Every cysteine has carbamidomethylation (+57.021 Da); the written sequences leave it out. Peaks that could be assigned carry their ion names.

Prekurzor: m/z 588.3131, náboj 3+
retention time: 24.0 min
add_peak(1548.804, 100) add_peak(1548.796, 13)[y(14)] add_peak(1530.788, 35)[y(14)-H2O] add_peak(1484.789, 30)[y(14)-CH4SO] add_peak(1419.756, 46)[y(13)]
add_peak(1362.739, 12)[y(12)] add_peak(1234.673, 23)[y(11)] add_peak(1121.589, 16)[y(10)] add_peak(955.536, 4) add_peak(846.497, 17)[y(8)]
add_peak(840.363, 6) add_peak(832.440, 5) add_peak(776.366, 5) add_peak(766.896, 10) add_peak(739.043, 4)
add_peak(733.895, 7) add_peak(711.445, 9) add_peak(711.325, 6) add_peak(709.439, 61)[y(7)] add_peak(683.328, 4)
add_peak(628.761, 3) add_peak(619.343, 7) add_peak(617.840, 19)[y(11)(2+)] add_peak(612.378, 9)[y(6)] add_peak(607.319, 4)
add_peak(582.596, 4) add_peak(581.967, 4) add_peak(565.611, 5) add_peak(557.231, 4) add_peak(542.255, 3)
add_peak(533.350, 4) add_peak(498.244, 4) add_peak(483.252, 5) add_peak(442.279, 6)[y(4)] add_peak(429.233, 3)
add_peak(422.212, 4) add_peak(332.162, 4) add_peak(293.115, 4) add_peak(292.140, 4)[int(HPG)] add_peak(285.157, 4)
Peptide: TLEGQLM[Oxidation]QHPGLGIPR (99%)
Mods: oxidation on M7 | Chemical formula: C76H127N23O23S | Calculated mass: 1761.9196 Da | Intensity explained: 56% | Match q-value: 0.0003 | Taxon: Mus musculus

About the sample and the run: Sample from Mus musculus. Sample conditions: material: bone marrow myeloma cells; treatment: immunoprecipitation with anti-YBX1 antibody; extract: YBX1 immunoprecipitate, in-gel trypsin digest. Digestion enzyme: trypsin. Run on Q Exactive HF, fragmented with CID.